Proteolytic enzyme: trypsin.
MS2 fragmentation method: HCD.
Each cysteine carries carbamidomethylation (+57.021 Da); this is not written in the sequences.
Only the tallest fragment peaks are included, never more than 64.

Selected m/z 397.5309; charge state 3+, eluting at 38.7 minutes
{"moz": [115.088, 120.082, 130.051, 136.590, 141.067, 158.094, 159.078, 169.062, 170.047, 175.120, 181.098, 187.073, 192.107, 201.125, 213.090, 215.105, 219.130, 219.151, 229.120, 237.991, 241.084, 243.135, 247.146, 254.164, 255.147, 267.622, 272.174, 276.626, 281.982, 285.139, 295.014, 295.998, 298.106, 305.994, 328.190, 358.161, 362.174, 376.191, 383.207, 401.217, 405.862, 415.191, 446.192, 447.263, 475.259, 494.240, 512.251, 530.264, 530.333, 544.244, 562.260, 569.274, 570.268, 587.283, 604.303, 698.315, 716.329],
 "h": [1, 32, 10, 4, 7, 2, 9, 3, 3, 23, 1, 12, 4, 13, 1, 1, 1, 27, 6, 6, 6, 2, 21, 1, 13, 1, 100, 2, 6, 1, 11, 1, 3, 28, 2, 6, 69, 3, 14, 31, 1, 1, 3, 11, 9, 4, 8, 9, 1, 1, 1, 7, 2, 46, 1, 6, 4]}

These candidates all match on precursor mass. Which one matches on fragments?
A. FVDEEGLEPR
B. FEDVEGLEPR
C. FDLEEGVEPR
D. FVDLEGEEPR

Choose D, FVDLEGEEPR. Totals of matched b and y ions: 6 for A, 4 for B, 5 for C and 11 for D.

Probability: 0.99
Marked peaks:
mz,ion
175.120,y1
272.174,y2
136.590,y2++
401.217,y3
530.264,y4
587.283,y5
716.329,y6
247.146,b2
362.174,b3
475.259,b4
604.303,b5
158.094,y1-NH3
254.164,y2-H2O
255.147,y2-NH3
383.207,y3-H2O
192.107,y3-H2O++
512.251,y4-H2O
569.274,y5-H2O
285.139,y5-H2O++
698.315,y6-H2O
219.151,a2
447.263,a4
159.078,internal-EG-CO
169.062,internal-EG-H2O
187.073,internal-EG
201.125,internal-DL-CO
215.105,internal-VD
229.120,internal-DL
243.135,internal-LE
328.190,internal-VDL
358.161,internal-DLE
120.082,Imm-F